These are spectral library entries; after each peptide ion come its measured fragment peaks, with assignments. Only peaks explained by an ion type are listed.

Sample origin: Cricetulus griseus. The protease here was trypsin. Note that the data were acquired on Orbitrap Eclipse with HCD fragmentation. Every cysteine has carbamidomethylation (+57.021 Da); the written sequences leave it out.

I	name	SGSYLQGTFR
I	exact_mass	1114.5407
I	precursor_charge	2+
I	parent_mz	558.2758
| Product m/z | Int. | Annotation |
| ----- | ----- | ----- |
| 117.066 | 80 | a2+ |
| 120.080 | 564 | Imm-F |
| 136.075 | 756 | Imm-Y |
| 145.060 | 229 | b2+ |
| 158.091 | 52 | y1-NH3+ |
| 175.118 | 207 | y1+ |
| 186.087 | 70 | internal QG |
| 214.083 | 96 | b3-H2O+ |
| 223.108 | 202 | internal SY-CO |
| 232.092 | 214 | b3+ |
| 242.150 | 74 | internal LQ |
| 249.159 | 99 | internal YL-CO |
| 251.103 | 83 | internal SY |
| 277.153 | 49 | internal YL |
| 322.188 | 65 | y2+ |
| 361.204 | 51 | y6++ |
| 367.162 | 100 | a4+ |
| 377.146 | 131 | b4-H2O+ |
| 395.158 | 61 | b4+ |
| 423.234 | 40 | y3+ |
| 462.243 | 62 | y4-H2O+ |
| 463.224 | 65 | y4-NH3+ |
| 480.255 | 577 | y4+ |
| 508.238 | 38 | b5+ |
| 590.302 | 63 | y5-H2O+ |
| 591.292 | 137 | y5-NH3+ |
| 608.313 | 999 | y5+ |
| 704.374 | 57 | y6-NH3+ |
| 721.397 | 715 | y6+ |
| 884.458 | 268 | y7+ |
| 971.493 | 112 | y8+ |
//
Estimated confidence: 99%

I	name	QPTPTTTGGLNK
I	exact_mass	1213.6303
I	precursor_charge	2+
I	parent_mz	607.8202
| Product m/z | Int. | Annotation |
| ----- | ----- | ----- |
| 129.102 | 353 | y1-H2O+ |
| 130.086 | 60 | y1-NH3+ |
| 147.113 | 150 | y1+ |
| 208.108 | 146 | b2-H2O+ |
| 209.091 | 95 | b2-NH3+ |
| 226.118 | 109 | b2+ |
| 244.129 | 44 | y2-NH3+ |
| 261.156 | 141 | y2+ |
| 327.168 | 59 | b3+ |
| 444.743 | 412 | y9++ |
| 486.261 | 77 | y10-H2O++ |
| 488.282 | 146 | y5+ |
| 495.266 | 74 | y10++ |
| 508.242 | 48 | b5-NH3+ |
| 589.332 | 150 | y6+ |
| 598.815 | 999 | p-H2O++ |
| 690.372 | 278 | y7+ |
| 791.427 | 149 | y8+ |
| 823.391 | 82 | b9-H2O+ |
| 888.473 | 373 | y9+ |
| 936.484 | 109 | b10-H2O+ |
| 989.529 | 149 | y10+ |
| 1050.521 | 58 | b11-H2O+ |
| 1051.515 | 74 | b11-NH3+ |
//
Estimated confidence: 99%

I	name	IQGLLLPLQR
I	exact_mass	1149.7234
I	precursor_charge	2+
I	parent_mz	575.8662
| Product m/z | Int. | Annotation |
| ----- | ----- | ----- |
| 175.118 | 94 | y1+ |
| 186.087 | 45 | internal QG |
| 199.180 | 89 | internal LL-CO |
| 214.155 | 33 | a2+ |
| 225.123 | 108 | b2-NH3+ |
| 227.174 | 98 | internal LL |
| 242.149 | 259 | b2+ |
| 282.144 | 20 | b3-NH3+ |
| 284.197 | 42 | internal GLL |
| 286.149 | 17 | y2-NH3+ |
| 299.170 | 292 | b3+ |
| 384.261 | 60 | a4+ |
| 394.243 | 16 | b4-H2O+ |
| 395.229 | 55 | b4-NH3+ |
| 412.253 | 83 | b4+ |
| 496.286 | 48 | y4-NH3+ |
| 513.312 | 451 | y4+ |
| 525.339 | 32 | b5+ |
| 626.396 | 271 | y5+ |
| 739.479 | 415 | y6+ |
| 852.567 | 95 | y7+ |
| 909.585 | 999 | y8+ |
| 1020.612 | 84 | y9-NH3+ |
| 1037.648 | 35 | y9+ |
//
Estimated confidence: 99%